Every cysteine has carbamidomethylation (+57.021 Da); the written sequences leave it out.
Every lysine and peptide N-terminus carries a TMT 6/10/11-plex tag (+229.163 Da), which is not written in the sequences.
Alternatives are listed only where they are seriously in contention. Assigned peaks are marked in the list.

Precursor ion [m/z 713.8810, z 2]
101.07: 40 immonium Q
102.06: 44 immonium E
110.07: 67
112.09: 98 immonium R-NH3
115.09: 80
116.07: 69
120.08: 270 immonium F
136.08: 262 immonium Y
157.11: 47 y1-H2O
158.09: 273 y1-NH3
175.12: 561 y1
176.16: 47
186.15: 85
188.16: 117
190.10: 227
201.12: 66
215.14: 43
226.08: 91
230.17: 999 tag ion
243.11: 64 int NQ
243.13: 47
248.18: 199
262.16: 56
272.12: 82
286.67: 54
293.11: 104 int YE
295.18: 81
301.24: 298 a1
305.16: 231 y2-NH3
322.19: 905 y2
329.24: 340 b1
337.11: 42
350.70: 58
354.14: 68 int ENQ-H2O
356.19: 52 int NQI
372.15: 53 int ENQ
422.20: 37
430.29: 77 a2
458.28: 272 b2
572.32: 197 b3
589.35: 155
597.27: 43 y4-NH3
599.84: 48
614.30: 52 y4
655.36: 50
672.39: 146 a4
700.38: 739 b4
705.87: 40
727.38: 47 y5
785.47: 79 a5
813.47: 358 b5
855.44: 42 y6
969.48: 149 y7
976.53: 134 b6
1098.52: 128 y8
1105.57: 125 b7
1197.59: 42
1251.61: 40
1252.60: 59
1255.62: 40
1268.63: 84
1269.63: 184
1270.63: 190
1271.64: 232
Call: VENQIYEFR, 99%
Formula: C62[13C]4H100N15[15N]O19
Backbone bonds with an ion: 8 of 8
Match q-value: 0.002
Protein's organism: Mus musculus
Peptide ends: one end was not made by the enzyme

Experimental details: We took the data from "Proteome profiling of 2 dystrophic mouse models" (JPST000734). The sample derives from Mus musculus. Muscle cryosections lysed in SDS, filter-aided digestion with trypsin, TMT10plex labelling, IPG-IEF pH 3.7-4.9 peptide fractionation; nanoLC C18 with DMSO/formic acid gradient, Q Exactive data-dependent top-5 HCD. Sample details: strain: C57BL/6 background; material: tibialis anterior muscle; health: mixed: healthy and Duchenne muscular dystrophy models; time: 16 weeks of age; multiplexed genotypes: wild type, mdx, mdx52 (3 mice each); fraction: IEF fraction 46. Proteolysis: trypsin. Fragmentation by HCD; spectra measured on Q Exactive.